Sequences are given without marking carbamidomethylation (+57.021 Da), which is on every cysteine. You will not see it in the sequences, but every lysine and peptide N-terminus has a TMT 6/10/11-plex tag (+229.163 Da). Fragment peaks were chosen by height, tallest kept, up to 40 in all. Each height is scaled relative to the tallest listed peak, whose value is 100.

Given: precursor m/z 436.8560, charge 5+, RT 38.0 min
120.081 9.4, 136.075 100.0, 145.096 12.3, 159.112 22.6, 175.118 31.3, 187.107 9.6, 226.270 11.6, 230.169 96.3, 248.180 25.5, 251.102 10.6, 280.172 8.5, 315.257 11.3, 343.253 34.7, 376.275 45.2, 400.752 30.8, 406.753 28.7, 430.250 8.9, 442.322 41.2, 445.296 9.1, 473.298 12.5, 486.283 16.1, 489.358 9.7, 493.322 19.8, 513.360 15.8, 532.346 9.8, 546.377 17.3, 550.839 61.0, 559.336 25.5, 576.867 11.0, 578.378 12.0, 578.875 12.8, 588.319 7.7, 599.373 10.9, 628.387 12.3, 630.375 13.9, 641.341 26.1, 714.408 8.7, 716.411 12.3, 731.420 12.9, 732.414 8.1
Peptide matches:
1. IVADKDYSVTANS(-18.01)K [highly likely]
Modifications: dehydration on S13 | Chemical formula: C89[13C]12H165N20[15N]3O29 | Mass error: -1.0 ppm | Backbone bonds with an ion: 11 of 13 | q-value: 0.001 | Source protein: L-lactate dehydrogenase B chain (LDHB, P07195) | Protein positions: 78-91 | Taxon: Homo sapiens | Order not shown by the fragments: Y7-V9
Fragment assignments:
- imm(Y), 136.075
- internal SV-CO, 159.112
- internal SV, 187.107
- cleaved tag, 230.169
- internal YS, 251.102
- y3++, 280.172
- a1+, 315.257
- b1+, 343.253
- y1+, 376.275
- b2+, 442.322
- y2+, 445.296
- b5++, 493.322
- b3+, 513.360
- b6++, 550.839
- y3+, 559.336
- internal DKD, 588.319
- b4+, 628.387
- y4+, 630.375
- b9-H2O++, 716.411
- y5+, 731.420

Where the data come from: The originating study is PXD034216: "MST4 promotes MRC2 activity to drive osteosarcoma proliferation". The sample material stems from Homo sapiens. Recorded for this sample: strain: SaOS-2; material: osteosarcoma cells; tmt mix: MST4 overexpression and empty vector control, three replicates each. The sample was digested using trypsin. Run on Orbitrap Fusion, fragmented with HCD.